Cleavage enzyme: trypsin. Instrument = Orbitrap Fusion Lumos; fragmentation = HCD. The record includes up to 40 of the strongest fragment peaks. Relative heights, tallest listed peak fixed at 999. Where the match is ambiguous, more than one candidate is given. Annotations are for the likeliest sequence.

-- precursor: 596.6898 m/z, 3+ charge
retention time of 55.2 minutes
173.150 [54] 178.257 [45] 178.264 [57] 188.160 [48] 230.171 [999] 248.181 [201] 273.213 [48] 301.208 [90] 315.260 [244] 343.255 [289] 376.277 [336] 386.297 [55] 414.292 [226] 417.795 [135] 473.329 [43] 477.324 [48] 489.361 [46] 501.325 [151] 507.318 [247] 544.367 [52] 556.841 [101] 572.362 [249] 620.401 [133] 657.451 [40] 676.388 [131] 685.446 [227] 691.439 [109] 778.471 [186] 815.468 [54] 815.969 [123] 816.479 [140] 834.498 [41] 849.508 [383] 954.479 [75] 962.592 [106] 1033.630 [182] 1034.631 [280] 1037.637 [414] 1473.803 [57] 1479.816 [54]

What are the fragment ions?
230.171 -> intact tag | 376.277 -> y1 | 414.292 -> b2 | 417.795 -> y3^2 | 676.388 -> b4 | 556.841 -> y5^2 | 301.208 -> b1 | 954.479 -> b6 | 386.297 -> a2 | 477.324 -> y2 | 273.213 -> a1

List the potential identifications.
[TMT6plex]-ALFDYDK[TMT6plex]TK[TMT6plex] (prob. 0.99)
Likely co-fragmented peptide: [TMT6plex]-IASAIMK[TMT6plex], 2+, precursor 596.38. Ions: 501.325 -> b3 | 507.318 -> y2 | 572.362 -> b4 | 620.401 -> y3 | 685.446 -> b5 | 691.439 -> y4 | 778.471 -> y5 | 849.508 -> y6